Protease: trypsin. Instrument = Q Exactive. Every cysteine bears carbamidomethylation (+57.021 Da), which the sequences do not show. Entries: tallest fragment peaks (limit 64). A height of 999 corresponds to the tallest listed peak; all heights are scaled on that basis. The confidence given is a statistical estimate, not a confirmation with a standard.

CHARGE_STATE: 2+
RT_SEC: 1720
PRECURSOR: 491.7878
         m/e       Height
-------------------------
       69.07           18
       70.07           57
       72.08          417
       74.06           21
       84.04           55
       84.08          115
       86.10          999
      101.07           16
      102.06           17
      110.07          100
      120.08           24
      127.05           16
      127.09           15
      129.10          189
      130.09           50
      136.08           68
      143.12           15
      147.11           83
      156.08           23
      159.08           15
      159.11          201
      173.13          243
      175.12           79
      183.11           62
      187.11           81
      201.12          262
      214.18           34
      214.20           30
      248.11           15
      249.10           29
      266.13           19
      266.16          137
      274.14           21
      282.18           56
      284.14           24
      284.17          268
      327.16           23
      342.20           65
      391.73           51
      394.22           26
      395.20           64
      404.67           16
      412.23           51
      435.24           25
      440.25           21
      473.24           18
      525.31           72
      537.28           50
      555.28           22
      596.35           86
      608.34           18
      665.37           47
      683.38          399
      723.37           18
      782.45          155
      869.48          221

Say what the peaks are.
imm(V) = 72.08, imm(Q-NH3) = 84.04, imm(K-NH3) = 84.08, imm(L/I) = 86.10, imm(Q) = 101.07, imm(H) = 110.07, y1-H2O = 129.10, y1-NH3 = 130.09, y1 = 147.11, int SA = 159.08, int SV-CO = 159.11, a2 = 173.13, b2-H2O = 183.11, int SV = 187.11, b2 = 201.12, y2-H2O = 266.16, int SVS = 274.14, b3-H2O = 282.18, y2 = 284.17, y6^2 = 342.20, y7^2 = 391.73, y3-H2O = 394.22, y3-NH3 = 395.20, y3 = 412.23, y8^2 = 435.24, b5-H2O = 440.25, y4 = 525.31, y5 = 596.35, y6-H2O = 665.37, y6 = 683.38, y7 = 782.45, y8 = 869.48

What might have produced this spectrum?
ISVSALQHK
Assignment confidence: very strong, 99%

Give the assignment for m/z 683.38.
The annotation at m/z 683.38 is y6, which stands for the last 6 residues (SALQHK), charge 1+.

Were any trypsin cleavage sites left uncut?
None present.

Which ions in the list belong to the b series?
b2.

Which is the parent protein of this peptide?
Uncharacterized protein (DPMN_118122, A0A9D4JN80), residues 3530 to 3538.